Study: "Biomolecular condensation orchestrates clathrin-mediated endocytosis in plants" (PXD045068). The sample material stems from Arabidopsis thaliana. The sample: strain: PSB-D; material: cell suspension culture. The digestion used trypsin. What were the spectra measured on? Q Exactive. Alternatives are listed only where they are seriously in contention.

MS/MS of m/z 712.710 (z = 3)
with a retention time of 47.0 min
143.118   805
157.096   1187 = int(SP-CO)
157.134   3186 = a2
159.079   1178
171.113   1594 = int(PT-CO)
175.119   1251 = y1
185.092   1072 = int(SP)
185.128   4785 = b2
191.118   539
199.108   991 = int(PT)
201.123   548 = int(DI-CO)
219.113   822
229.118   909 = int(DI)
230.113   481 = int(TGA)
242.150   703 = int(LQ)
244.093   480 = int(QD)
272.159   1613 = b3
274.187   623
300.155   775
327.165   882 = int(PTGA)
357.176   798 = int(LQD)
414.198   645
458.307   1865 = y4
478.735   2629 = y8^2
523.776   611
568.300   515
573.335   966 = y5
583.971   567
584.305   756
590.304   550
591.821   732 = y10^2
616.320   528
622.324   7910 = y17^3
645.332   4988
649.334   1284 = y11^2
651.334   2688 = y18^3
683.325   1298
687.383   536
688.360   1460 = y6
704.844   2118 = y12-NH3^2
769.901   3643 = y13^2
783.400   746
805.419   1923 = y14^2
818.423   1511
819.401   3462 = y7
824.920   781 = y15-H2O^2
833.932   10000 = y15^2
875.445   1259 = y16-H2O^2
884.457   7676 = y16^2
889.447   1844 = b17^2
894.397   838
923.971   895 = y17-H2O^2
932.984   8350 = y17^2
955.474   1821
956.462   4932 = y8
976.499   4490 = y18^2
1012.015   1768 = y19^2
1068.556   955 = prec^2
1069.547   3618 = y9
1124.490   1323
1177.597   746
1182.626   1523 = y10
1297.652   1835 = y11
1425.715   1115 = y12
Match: LASPTGALQDILHMN[Deamidated]DVLAR
Posterior probability: 0.98
Elemental formula: C92H154N26O30S; Explained intensity: 82%; Bond coverage: 18 of 19; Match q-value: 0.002; Neutral mass: 2135.108 Da